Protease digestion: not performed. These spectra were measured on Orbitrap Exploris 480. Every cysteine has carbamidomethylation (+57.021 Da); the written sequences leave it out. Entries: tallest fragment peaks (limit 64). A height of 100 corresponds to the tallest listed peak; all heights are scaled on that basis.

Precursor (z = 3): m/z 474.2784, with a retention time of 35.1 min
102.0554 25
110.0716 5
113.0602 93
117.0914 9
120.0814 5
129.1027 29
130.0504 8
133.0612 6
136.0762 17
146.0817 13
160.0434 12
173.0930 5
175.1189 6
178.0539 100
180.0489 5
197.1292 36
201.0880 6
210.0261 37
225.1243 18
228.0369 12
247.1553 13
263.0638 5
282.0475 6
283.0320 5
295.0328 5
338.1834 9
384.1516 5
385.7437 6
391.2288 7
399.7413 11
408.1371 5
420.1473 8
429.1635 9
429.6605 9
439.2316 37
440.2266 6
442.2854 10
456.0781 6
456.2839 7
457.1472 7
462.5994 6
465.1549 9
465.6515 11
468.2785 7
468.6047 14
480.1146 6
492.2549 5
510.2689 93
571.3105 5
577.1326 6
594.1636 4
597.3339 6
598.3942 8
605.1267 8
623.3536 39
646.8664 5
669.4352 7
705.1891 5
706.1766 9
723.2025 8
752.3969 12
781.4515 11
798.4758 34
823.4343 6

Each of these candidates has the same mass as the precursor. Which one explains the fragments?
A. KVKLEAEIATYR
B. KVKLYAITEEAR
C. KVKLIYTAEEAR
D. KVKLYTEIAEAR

It is A, KVKLEAEIATYR. b and y ions matched: 14 for A, 3 for B, 3 for C and 3 for D.

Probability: 0.99
Fragment matches:
- 510.2689: y4
- 623.3536: y5
- 439.2316: y3
- 798.4758: b7
- 102.0554: immonium E
- 136.0762: immonium Y
- 468.6047: parent-NH3^3
- 752.3969: y6
- 781.4515: b7-NH3
- 399.7413: b7^2
- 338.1834: y2
- 598.3942: b5
- 669.4352: b6
- 391.2288: b7-NH3^2
- 468.2785: parent-H2O^3
- 456.2839: b8^2
- 175.1189: y1
- 823.4343: y7
- 597.3339: y10^2
- 646.8664: y11^2
- 492.2549: y4-H2O